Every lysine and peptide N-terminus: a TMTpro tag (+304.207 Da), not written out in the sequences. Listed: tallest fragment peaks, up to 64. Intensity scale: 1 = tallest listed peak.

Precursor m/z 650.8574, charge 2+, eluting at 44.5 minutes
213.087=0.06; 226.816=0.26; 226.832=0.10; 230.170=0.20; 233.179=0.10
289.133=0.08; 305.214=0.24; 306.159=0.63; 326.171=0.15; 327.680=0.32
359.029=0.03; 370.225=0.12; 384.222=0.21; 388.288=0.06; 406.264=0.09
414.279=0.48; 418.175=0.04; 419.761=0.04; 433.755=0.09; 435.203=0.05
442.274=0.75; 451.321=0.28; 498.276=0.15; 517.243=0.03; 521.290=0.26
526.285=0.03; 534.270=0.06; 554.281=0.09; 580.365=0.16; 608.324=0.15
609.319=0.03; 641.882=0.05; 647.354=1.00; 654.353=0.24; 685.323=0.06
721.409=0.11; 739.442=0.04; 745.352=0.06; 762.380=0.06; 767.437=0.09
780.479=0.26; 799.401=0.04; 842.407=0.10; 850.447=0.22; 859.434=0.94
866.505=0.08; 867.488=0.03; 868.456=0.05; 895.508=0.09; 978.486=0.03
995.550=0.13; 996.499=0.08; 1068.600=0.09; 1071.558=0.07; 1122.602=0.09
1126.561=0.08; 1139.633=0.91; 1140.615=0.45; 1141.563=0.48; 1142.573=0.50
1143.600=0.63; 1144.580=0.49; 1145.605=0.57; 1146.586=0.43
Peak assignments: 306.159 -> y2 +MR; 435.203 -> y3 +E; 534.270 -> y4 +V; 647.354 -> y5 +I; 762.380 -> y6 +D; 859.434 -> y7 +P; 442.274 -> b1 +H; 654.353 -> b3 +PD; 767.437 -> b4 +I; 384.222 -> b4(2+); 866.505 -> b5 +V; 433.755 -> b5(2+); 995.550 -> b6 +E; 498.276 -> b6(2+); 289.133 -> y2-NH3; 418.175 -> y3-NH3; 517.243 -> y4-NH3; 745.352 -> y6-NH3; 842.407 -> y7-NH3; 414.279 -> a1; 739.442 -> a4; 326.171 -> int PDI; 554.281 -> int PDIVE; 685.323 -> int PDIVEM; 305.214 -> tag ion
Sequences that fit:
* HPDIVEMR	90%
Modifications: only the fixed ones; Molecular formula: C50[13C]7H94N14[15N]2O16S; Theoretical neutral mass: 1299.6930 Da; Precursor mass error: +5.6 ppm; Share of listed intensity explained: 42%; Backbone bonds with an ion: 6 of 7; Measured neutral mass: 1299.700 Da

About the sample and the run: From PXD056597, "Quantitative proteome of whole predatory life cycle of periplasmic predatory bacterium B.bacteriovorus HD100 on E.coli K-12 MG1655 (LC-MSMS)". Origin (species): Bdellovibrio bacteriovorus HD100. Experimental condition: strain: HD100 and K-12 MG1655; material: cell pellet; genotype: wild type; medium: Ca/HEPES buffer. The protease here was trypsin. The measurements were made on Orbitrap Fusion Lumos.